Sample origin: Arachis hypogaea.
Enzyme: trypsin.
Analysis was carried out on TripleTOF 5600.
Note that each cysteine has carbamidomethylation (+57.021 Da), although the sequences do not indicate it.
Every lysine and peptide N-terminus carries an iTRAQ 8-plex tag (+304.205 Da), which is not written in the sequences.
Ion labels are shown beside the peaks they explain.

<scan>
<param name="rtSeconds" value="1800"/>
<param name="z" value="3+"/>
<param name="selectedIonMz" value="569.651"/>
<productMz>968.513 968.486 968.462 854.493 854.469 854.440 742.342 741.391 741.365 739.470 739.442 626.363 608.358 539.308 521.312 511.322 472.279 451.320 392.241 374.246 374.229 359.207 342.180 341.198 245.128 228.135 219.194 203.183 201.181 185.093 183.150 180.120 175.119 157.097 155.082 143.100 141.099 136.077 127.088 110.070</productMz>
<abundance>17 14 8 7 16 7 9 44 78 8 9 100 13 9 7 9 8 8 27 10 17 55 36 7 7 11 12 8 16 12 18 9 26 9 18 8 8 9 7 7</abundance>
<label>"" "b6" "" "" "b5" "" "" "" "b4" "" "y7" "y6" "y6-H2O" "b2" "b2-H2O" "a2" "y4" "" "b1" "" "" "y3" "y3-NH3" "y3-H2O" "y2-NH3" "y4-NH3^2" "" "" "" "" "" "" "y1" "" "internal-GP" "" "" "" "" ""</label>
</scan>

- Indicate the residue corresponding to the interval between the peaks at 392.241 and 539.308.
  Subtraction gives 147.067, which matches the residue mass of phenylalanine (F) (147.068).

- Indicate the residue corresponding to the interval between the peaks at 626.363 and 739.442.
  A difference of 113.079 is observed; it matches leucine or isoleucine (L/I), residue mass 113.084.

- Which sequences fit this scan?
  SFSDLNLGPIPSR (confident, 99%)

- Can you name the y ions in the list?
  y1, y3, y4, y6 and y7.

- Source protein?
  Subtilisin-like protease SBT1.6 (Ahy_B03g067950, A0A445A862), residues 152 to 164; number of other genes with the same peptide: 1.

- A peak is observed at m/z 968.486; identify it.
  You are looking at b6 at m/z 968.486, which corresponds to the first 6 residues (SFSDLN), charge 1+.

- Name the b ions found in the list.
  b1, b2, b4, b5 and b6.